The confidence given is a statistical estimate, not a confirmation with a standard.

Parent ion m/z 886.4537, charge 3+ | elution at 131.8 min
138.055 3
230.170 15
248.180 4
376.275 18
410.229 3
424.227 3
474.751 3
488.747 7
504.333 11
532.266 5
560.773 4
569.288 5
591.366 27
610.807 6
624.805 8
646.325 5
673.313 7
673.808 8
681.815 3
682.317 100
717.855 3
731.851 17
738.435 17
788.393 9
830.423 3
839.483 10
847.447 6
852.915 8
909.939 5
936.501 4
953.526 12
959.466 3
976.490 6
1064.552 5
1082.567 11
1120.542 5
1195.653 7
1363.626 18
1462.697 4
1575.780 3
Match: [TMT6plex]-RSSSAEESGQDVLENTFSQK[TMT6plex]
Confidence in the match: secure, 99%
Modified residues: a TMT 6/10/11-plex tag on the N-terminus and a TMT 6/10/11-plex tag on K20
Explained intensity: 91%
Backbone bonds with an ion: 14 of 19
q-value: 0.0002
Measured neutral mass: 2656.339 Da
Matched peaks:
230.170  intact tag
376.275  y1
424.227  b6²⁺
488.747  b7²⁺
504.333  y2
532.266  b8²⁺
560.773  b9²⁺
591.366  y3
624.805  b10²⁺
673.313  b11-H2O²⁺
673.808  b11-NH3²⁺
682.317  b11²⁺
731.851  b12²⁺
738.435  y4
788.393  b13²⁺
830.423  b6-NH3
839.483  y5
847.447  b6
852.915  b14²⁺
909.939  b15²⁺
936.501  y6-NH3
953.526  y6
959.466  b7-NH3
976.490  b7
1064.552  y7-H2O
1082.567  y7
1120.542  b9
1195.653  y8
1363.626  b11
1462.697  b12
1575.780  b13

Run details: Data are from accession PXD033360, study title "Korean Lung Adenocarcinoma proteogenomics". Taxon: Homo sapiens. Sample conditions: material: lung tissue; clinical group: never-smoker lung adenocarcinoma without EGFR or ALK alteration; extract: tryptic peptides, high-pH reversed-phase fraction, global proteome; fraction: 1. Proteins were digested with trypsin. Spectra were recorded on Q Exactive using HCD fragmentation.